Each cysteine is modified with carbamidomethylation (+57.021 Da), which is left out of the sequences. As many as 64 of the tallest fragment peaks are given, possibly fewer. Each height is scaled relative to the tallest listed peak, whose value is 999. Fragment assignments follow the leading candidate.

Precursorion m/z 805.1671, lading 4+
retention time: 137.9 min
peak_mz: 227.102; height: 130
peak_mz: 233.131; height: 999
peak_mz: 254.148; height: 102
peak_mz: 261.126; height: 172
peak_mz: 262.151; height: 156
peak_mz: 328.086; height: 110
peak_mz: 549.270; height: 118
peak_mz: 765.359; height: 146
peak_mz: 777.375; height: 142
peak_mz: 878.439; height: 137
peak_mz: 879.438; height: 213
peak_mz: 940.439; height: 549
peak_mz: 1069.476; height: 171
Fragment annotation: 549.270: y4, 777.375: y6 +ID, 940.439: y7 +Y, 1069.476: y8 +E, 261.126: b2 +M(+15.99)I, 233.131: a2
Match: M(+15.99)IPVFVHNEKPISESLVIVEYIDDTWK, probability 60%
Neutral mass: 3216.639 Da

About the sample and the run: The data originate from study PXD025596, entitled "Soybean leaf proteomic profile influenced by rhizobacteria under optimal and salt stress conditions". Sample source (organism): Glycine max. Sample details: material: leaf; setting: growth chamber, vermiculite; time: 28 days after planting. Digestion was done with trypsin. The mass spectrometer used for acquisition was Q Exactive HF.